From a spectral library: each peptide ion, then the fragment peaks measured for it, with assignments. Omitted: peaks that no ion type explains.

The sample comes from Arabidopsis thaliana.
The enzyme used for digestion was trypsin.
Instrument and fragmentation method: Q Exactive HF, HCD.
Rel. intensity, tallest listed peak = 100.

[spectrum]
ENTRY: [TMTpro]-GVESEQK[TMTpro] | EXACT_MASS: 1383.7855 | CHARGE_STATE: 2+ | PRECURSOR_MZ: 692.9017
m/z             intensidad [%]  asignación
305.214         55              intact tag
362.235         42              b1
433.309         22              a2
451.320         100             y1
461.303         45              b2
562.354         26              a3
579.377         64              y2
590.347         53              b3
677.377         19              b4
778.430         17              y4-NH3
795.458         60              y4
806.427         54              b5
924.499         16              y5
934.486         29              b6
Posterior probability: 99%